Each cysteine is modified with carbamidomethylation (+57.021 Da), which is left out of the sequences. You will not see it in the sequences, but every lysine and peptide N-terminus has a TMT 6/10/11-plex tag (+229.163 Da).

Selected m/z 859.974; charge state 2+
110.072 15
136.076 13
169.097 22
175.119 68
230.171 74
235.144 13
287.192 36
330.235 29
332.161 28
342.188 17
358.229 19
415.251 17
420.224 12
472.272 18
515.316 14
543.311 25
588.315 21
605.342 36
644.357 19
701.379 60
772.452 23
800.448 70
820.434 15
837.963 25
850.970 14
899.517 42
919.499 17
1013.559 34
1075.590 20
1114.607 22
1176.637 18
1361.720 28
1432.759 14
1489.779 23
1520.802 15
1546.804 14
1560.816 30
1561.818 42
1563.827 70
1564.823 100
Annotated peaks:
- y1 +R, 175.119
- y5, 605.342
- y7 +NT, 820.434
- y8 +V, 919.499
- y10 +GV, 1075.590
- y11 +T, 1176.637
- y14 +GGA, 1361.720
- y15 +A, 1432.759
- b1 +G, 287.192
- b2 +A, 358.229
- b3 +G, 415.251
- b4 +G, 472.272
- b5 +A, 543.311
- b6 +T, 644.357
- b7 +G, 701.379
- b8 +V, 800.448
- b9 +V, 899.517
- b10 +N, 1013.559
- b11 +T, 1114.607
- y3-17, 420.224
- y5-17, 588.315
- a2, 330.235
- a5, 515.316
- a8, 772.452
- parent-18^2, 850.970
- internal PA, 169.097
- internal PAY, 332.161
- imm. Y, 136.076
- cleaved tag, 230.171
Best candidate: GAGGATGVVNTPAYVR (confidence 99%)
Calculated monoisotopic mass: 1717.9314 Da
Cleavages seen: 12 of 15
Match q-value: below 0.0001
Source protein: Cell division cycle 5, isoform A (Cdc5, Q9W0R0)
Protein positions: 433-448
Order not fixed by the main ion series: P12-V15

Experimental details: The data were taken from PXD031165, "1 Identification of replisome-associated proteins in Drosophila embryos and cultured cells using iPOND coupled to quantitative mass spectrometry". The origin of the sample is Drosophila melanogaster. The sample: extract: iPOND streptavidin pull-down of EdU-labelled nascent chromatin; multiplexed conditions: EdU pulse and thymidine chase replicates. The digesting enzyme was trypsin. Ion dissociation was performed by HCD.